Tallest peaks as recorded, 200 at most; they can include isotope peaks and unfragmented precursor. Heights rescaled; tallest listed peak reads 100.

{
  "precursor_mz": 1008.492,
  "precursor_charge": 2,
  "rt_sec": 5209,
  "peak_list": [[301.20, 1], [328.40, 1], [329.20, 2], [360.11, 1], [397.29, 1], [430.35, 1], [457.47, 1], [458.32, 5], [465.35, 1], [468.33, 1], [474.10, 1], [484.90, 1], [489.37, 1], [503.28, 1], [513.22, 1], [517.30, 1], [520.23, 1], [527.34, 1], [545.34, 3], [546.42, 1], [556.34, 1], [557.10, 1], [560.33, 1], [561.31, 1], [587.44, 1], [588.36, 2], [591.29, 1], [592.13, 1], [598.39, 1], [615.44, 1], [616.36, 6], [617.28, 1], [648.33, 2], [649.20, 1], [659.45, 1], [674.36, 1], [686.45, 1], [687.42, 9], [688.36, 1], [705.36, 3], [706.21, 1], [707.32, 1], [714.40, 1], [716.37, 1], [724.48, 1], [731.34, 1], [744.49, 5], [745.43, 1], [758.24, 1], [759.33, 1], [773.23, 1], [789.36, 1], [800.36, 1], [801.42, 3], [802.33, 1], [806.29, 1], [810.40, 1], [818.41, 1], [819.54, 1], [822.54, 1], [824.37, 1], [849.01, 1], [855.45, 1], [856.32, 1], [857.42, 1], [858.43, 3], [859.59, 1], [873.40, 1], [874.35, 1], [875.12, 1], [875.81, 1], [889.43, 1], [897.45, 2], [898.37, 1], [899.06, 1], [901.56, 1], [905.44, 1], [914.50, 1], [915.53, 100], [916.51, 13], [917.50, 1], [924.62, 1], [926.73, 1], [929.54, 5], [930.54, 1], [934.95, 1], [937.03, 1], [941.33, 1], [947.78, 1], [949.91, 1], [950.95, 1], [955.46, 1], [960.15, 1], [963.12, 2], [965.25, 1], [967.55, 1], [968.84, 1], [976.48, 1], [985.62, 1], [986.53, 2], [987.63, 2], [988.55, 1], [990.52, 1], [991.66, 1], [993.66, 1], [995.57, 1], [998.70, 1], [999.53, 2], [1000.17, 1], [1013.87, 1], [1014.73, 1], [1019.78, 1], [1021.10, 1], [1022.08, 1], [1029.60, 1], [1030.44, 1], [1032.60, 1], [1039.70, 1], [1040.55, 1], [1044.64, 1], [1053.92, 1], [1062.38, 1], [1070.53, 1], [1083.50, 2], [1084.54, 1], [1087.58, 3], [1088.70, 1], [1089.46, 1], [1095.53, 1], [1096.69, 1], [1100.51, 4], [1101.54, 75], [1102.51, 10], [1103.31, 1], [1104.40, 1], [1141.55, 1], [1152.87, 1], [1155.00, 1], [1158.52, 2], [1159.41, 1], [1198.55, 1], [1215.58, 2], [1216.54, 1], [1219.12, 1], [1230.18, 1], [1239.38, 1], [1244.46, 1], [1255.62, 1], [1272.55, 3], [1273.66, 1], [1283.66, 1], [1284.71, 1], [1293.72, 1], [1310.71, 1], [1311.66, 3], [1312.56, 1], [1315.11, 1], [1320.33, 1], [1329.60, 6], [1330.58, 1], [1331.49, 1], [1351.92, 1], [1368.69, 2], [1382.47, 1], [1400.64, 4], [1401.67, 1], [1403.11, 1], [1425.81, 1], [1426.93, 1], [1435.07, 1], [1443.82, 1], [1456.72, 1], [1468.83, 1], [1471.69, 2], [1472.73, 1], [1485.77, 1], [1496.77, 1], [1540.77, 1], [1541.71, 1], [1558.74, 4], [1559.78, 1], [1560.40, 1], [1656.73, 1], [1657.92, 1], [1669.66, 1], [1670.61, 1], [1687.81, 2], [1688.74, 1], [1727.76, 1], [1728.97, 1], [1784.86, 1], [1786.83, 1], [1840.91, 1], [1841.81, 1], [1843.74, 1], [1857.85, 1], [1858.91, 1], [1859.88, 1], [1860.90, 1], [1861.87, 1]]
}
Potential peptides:
- (+229.16)-VESAAGGGAGDPLGGAC(+57.02)AGGR | 99%
Chemical formula: C78[13C]4H135N26[15N]O30S
Calculated mass: 2014.9693 Da
Share of listed intensity explained: 78%
Bond coverage: 12 of 20
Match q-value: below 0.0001
Protein match: SH2 domain-containing adapter protein B (SHB, Q15464)
Position in protein: 188-208
Precursor neutral mass: 2014.969 Da
Order taken from the database: V1-E2, P12-L13, G15-R21
What each peak is: y7 (648.33) | y8 (705.36) | y10 (915.53) | y12 (1087.58) | y14 (1215.58) | y15 (1272.55) | y16 (1329.60) | y17 (1400.64) | y18 (1471.69) | y19 (1558.74) | b2 (458.32) | b3 (545.34) | b4 (616.36) | b5 (687.42) | b6 (744.49) | b8 (858.43) | b9 (929.54) | b10 (986.53) | b11 (1101.54) | y10-H2O (897.45) | b3 isotope (546.42) | b4 isotope (617.28) | y7 isotope (649.20) | b5 isotope (688.36) | y8 isotope (706.21) | b6 isotope (745.43) | b8 isotope (859.59) | y10-H2O isotope (898.37) | y10 isotope (916.51) | b9 isotope (930.54) | b10 isotope (987.63) | y12 isotope (1088.70) | b11 isotope (1102.51) | y14 isotope (1216.54) | y15 isotope (1273.66) | y16 isotope (1330.58) | y17 isotope (1401.67) | y18 isotope (1472.73) | y19 isotope (1559.78)

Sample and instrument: Biological source: Homo sapiens. Proteins were digested with trypsin. Mass spectrometer Orbitrap Fusion, fragmentation CID. Low-resolution MS/MS; allow 0.5 m/z on fragment masses.